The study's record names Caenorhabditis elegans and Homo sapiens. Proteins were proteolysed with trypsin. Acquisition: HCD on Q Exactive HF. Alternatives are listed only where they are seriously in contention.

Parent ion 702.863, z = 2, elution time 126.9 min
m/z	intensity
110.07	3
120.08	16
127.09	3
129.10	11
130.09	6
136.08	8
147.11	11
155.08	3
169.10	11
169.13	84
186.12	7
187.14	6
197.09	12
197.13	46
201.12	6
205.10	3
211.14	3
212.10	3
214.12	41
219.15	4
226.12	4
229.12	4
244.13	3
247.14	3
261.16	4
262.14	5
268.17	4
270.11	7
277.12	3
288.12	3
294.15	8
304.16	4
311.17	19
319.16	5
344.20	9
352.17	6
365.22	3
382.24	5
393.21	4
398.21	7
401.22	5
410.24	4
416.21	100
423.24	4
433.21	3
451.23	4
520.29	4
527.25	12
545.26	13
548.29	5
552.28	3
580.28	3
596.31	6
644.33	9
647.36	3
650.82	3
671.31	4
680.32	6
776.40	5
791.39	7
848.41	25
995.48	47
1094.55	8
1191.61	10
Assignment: VNPVFGFVEPGDK
Confidence: 99%
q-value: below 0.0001 | Neutral mass: 1403.711 Da | Order taken from the database: V1-N2
Ion assignments:
120.08  F immonium
127.09  internal-PG-CO
129.10  y1-H2O
130.09  y1-NH3
147.11  y1
155.08  internal-PG
169.13  internal-PV-CO
186.12  a2
197.09  b2-NH3
197.13  internal-PV
201.12  internal-VE-CO
205.10  internal-FG
212.10  internal-NP
214.12  b2
219.15  internal-VF-CO
229.12  internal-VE
244.13  y2-H2O
247.14  internal-VF
262.14  y2
270.11  internal-PGD
294.15  b3-NH3
304.16  internal-VFG
311.17  b3
319.16  y3
344.20  internal-PVF
352.17  internal-FGF
382.24  a4
393.21  b4-NH3
398.21  y4-H2O
401.22  internal-PVFG
410.24  b4
416.21  y4
433.21  internal-GFVE
451.23  internal-VFGF
527.25  y5-H2O
545.26  y5
548.29  internal-PVFGF
596.31  y11^2
644.33  y6
647.36  internal-PVFGFV
791.39  y7
848.41  y8
995.48  y9
1094.55  y10
1191.61  y11